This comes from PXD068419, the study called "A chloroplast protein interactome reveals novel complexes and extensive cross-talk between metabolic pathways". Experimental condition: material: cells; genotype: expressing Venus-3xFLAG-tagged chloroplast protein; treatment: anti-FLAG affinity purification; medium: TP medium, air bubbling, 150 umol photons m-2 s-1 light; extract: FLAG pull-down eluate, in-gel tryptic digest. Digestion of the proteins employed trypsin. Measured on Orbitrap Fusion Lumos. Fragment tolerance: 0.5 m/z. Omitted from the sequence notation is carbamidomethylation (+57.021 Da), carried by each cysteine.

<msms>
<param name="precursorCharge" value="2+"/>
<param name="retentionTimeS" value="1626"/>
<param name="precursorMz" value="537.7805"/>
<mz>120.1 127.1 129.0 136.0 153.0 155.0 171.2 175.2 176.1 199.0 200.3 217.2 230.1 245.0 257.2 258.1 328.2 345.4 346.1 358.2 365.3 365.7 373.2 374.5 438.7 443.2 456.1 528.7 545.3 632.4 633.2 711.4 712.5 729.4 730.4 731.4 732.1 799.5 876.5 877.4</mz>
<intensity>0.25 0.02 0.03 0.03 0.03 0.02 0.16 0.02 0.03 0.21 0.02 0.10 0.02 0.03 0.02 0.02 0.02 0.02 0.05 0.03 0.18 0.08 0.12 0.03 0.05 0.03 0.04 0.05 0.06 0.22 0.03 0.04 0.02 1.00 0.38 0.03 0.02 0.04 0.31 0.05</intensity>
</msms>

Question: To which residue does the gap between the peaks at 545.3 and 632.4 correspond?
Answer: The distance between the peaks is 87.1, which fits the residue mass of serine (S), 87.0.

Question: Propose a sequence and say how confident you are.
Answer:
* TPFPSGDVVR: 99%

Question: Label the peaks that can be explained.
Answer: y7 729.4 | y7 isotope 730.4 | y8 876.5 | F immonium 120.1 | y6 632.4 | b2 199.0 | y7++ 365.3 | a2 171.2 | y3 373.2 | y5 545.3 | y8++ 438.7 | b3 346.1 | y8 isotope 877.4 | prec-H2O++ 528.7 | y7-H2O 711.4 | b4 443.2 | y1 175.2 | b3-H2O 328.2 | y7-H2O isotope 712.5 | y2-NH3 257.2

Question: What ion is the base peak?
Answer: The peak at m/z 729.4 is the ion y7, which here means the last 7 residues (PSGDVVR), charge 1+.

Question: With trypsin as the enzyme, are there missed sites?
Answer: No missed sites.

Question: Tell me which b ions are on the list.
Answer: b2, b3 and b4.

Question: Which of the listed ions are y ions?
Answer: y1, y3, y5, y6, y7 and y8.